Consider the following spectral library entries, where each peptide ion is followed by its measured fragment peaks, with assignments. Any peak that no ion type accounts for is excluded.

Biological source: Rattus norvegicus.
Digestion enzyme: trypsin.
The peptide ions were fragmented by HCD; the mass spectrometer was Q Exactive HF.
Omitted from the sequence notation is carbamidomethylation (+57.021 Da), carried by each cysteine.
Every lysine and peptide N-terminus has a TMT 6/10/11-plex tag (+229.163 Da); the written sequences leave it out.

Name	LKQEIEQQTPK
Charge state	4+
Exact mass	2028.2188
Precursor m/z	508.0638
mz  Height (%)  annotation
101.072  10  immonium Q
102.056  8  immonium E
230.170  40  tag ion
237.168  12  y2++
343.257  4  b1
376.276  38  y1
473.330  100  y2
479.310  25  b4++
535.850  15  b5++
574.382  4  y3
600.377  22  b6++
664.406  14  b7++
728.438  8  b8++
Estimated confidence: 0.99

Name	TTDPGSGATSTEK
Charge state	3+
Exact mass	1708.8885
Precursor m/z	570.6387
mz  Height (%)  annotation
155.082  6  internal-PG
161.093  7  internal-TS-CO
171.077  9  internal-TS-H2O
173.093  5  internal-AT
189.088  5  internal-TS
230.115  6  internal-GAT
230.171  23  tag ion
299.135  5  internal-PGSG
376.276  66  y1
505.321  49  y2
547.293  100  b3
606.368  47  y3
675.390  5  y4-H2O
693.400  41  y4
701.374  21  b5
788.399  20  b6
794.446  25  y5
827.409  8  b7-H2O
845.423  32  b7
888.467  5  a8
916.465  24  b8
Estimated confidence: 0.99

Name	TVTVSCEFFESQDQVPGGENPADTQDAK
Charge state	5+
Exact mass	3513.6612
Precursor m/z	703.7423
mz  Height (%)  annotation
101.071  17  immonium Q
102.056  21  immonium E
120.081  100  immonium F
133.043  12  immonium C(cam)
212.103  9  internal-NP
216.098  19  internal-SQ
230.171  22  tag ion
244.093  23  internal-QD
277.119  10  internal-EF
284.125  12  internal-PAD
295.143  11  internal-FF
331.125  12  internal-SQD
341.147  23  internal-ENP
376.276  74  y1
430.288  13  b2
447.314  63  y2
455.189  43  internal-PGGEN
513.328  10  b3-H2O
531.333  24  b3
537.786  14  y8++
562.341  80  y3
630.405  48  b4
673.372  11  y4-NH3
699.428  13  b5-H2O
717.437  30  b5
755.870  12  y13-H2O++
764.877  87  y13++
791.448  22  y5
877.464  18  b6
906.474  22  y6
977.514  10  y7
1006.510  65  b7
1074.562  32  y8
1153.579  33  b8
1300.658  12  b9
1429.689  12  b10
Estimated confidence: 0.99

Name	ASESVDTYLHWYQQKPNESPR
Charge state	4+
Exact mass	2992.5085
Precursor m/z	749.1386
mz  Height (%)  annotation
102.056  8  immonium E
110.072  84  immonium H
136.076  66  immonium Y
175.119  19  y1
230.171  37  tag ion
296.151  7  internal-HW-CO
324.147  8  internal-HW
359.206  16  y3
592.840  7  y8++
600.314  37  y12+++
604.311  18  b4
656.867  19  y9++
666.837  31  b10++
685.369  7  b5-H2O
692.362  9  y14+++
699.343  26  y6
703.388  16  b5
726.044  22  y15+++
738.396  72  y10++
744.632  15  precursor-H2O++++
744.882  21  precursor-NH3++++
759.875  12  b11++
765.737  10  b15+++
818.410  46  b6
822.921  8  y11-NH3++
831.436  100  y11++
841.406  7  b12++
891.452  9  y12-NH3++
899.965  69  y12++
901.452  26  b7-H2O
919.457  32  b7
956.508  24  y13++
1082.522  34  b8
1195.607  42  b9
Estimated confidence: 0.99

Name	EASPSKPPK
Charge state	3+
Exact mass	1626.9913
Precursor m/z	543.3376
mz  Height (%)  annotation
102.055  9  immonium E
230.170  100  tag ion
331.219  9  a1
359.206  22  b1
376.275  51  y1
473.327  22  y2
499.268  10  b3-H2O
517.284  19  b3
529.818  41  b6++
556.367  24  y6++
570.381  43  y3
599.879  9  y7++
635.397  13  y8++
Estimated confidence: 0.99